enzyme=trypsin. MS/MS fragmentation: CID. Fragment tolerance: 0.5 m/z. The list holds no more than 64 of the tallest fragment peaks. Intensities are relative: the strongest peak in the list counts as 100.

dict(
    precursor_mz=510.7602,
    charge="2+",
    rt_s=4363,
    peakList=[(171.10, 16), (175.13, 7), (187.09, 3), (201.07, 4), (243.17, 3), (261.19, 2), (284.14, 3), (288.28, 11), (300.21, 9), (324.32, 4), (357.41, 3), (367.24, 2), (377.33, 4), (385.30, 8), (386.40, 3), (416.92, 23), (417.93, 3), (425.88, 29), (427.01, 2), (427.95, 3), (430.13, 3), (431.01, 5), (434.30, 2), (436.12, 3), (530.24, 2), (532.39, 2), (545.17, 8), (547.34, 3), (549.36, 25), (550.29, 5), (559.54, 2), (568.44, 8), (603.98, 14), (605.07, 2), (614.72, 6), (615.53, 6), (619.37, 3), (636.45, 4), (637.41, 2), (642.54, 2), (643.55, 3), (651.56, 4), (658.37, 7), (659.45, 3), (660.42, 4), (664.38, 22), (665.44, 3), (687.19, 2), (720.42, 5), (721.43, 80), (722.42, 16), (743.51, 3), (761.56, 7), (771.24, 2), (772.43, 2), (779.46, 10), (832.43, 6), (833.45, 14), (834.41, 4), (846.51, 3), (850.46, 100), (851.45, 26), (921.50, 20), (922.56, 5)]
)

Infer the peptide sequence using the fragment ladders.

Precursor: m/z 510.7602; charge: 2+; neutral mass: 1019.506 Da.

The y-ion series, read from the C-terminus, with a start of 19.018 (water plus a proton):
y1 175.13: +156.11 = R
y2 288.28: +113.15 = L/I
y4 549.36: +261.08 = a gap consistent with C(+57.02) + T, or F + N, or M(+15.99) + N
y5 664.38: +115.02 = D
y6 721.43: +57.05 = G
y7 850.46: +129.03 = E
y8 921.50: +71.04 = A
Final y -> MH+: 99.01 = V

In the b series, reading runs from the N-terminus and begins at a proton (1.007):
b2 171.10: +170.09 = a gap consistent with A + V, or G + L/I
b3 300.21: +129.11 = E
b? 619.37: +319.16 = a gap consistent with R + Y
b? 846.51: +227.14 = a gap consistent with A + R, or K/Q + V, or L/I + N
Subtract the last b ion from the whole peptide (MH+, less water): 155.99 = R

Given the precursor mass, the b ion at 619.37 and the y ion at 549.36 break bonds that are 147.21 apart: F
Given the precursor mass, the b ion at 619.37 and the y ion at 288.28 break bonds that are 113.87 apart: N

Match: VAEGDFNIR, calculated mass 1019.504 Da. Note that the steps do not separate L from I.

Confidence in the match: very strong
Peak annotations: 850.46 = y7 | 721.43 = y6 | 425.88 = y7(2+) | 851.45 = y7 13C | 549.36 = y4 | 416.92 = y7-H2O(2+) | 664.38 = y5 | 921.50 = y8 | 171.10 = b2 | 722.42 = y6 13C | 833.45 = y7-NH3 | 288.28 = y2 | 300.21 = b3 | 385.30 = y3-NH3 | 175.13 = y1 | 832.43 = y7-H2O | 922.56 = y8 13C | 550.29 = y4 13C | 834.41 = y7-NH3 13C | 619.37 = b6 | 665.44 = y5 13C | 386.40 = y3-NH3 13C | 846.51 = b8